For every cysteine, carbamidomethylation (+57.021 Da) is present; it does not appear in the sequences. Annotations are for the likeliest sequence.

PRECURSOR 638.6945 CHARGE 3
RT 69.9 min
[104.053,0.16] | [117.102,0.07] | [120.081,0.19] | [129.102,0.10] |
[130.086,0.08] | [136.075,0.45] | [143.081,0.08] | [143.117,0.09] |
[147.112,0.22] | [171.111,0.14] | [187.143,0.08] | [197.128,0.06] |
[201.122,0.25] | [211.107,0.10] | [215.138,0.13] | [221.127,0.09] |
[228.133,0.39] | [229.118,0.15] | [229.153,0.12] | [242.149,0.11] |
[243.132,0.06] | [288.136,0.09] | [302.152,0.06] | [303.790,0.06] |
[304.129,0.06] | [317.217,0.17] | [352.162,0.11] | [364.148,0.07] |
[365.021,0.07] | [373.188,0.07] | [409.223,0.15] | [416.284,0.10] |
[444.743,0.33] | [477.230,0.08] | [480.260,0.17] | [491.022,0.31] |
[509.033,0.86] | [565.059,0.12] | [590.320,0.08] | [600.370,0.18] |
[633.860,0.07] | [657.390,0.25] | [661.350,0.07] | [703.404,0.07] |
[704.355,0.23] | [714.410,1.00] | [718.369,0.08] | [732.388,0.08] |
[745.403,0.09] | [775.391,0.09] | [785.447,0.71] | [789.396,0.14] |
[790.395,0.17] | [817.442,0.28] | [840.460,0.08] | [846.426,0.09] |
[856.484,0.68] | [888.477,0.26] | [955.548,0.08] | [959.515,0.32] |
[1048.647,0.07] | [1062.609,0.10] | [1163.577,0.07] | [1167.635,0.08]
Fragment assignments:
y1 +K	147.112
y3 +GI	317.217
y4 +V	416.284
y6 +PS	600.370
y7 +G	657.390
y8 +G	714.410
y9 +A	785.447
y10 +A	856.484
y11 +V	955.548
b2 +VQ	228.133
b6	704.355
b7 +L	817.442
b8 +A	888.477
b9 +A	959.515
y1-H2O	129.102
y1-NH3	130.086
b2-NH3	211.107
int(AA)	143.081
int(AV-CO)	143.117
int(AV)	171.111
int(IE-CO)	215.138
int(QI)	242.149
int(IE)	243.132
int(EYA)	364.148
int(IEYA)	477.230
imm(Y)	136.075
Proposed sequence: VQIEYALAAVAAGGPSVGIK
ID confidence: confident
Mods: none | Calculated mass: 1913.0622 Da | Matched intensity: 56% | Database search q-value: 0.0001 | Source protein: Proteasome subunit alpha type (LOC116299572, A0A6P8I685) | Residues: 19-38 | Precursor neutral mass: 1913.062 Da | Residues the ladder does not order: V1-Q2, I3-A6, P15-S16, G18-I19

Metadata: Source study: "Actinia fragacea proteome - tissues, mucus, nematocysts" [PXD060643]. The biological material was derived from Actinia fragacea. Recorded for this sample: extract: SDT buffer protein extract, trypsin digest. The protease used was trypsin. Instrument: Q Exactive HF, HCD.